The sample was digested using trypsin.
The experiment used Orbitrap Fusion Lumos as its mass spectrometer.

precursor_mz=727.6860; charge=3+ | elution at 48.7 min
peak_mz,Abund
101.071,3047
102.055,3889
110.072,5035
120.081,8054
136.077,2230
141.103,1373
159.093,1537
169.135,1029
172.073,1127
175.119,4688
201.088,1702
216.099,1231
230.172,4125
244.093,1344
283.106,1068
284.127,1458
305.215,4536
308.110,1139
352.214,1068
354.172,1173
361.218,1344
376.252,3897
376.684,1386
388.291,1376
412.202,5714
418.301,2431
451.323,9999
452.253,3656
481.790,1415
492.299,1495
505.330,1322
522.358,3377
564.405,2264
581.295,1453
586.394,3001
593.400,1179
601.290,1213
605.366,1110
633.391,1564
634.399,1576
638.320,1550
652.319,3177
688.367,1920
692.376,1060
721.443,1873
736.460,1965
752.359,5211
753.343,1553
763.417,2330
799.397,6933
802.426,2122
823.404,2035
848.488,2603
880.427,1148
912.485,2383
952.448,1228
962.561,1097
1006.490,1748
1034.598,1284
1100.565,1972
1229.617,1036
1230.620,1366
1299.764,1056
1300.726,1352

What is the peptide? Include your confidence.
[TMTpro]-M[Oxidation]EGNAEESTLFC[Carbamidomethyl]FAVR
Match probability: 0.99

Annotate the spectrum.
ion	m/z
F immonium	120.081
y6	799.397
b4	752.359
y1	175.119
whole tag	305.215
E immonium	102.055
b1	452.253
y5	652.319
y7	912.485
b5	823.404
y9	1100.565
b4-CH4SO	688.367
b3	638.320
y4	492.299
b2	581.295
y10 isotope	1230.620
b6	952.448
y10	1229.617

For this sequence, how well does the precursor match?
m/z calculated: 727.6807. Resulting error: +7.3 ppm.

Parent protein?
Clathrin heavy chain 1 (Cltc, Q68FD5), residues 206 to 221 (shared; other genes: 1).

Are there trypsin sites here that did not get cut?
It has none.

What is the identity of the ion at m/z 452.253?
The peak at m/z 452.253 comes from b1, that is, the first residue (M), charge 1+.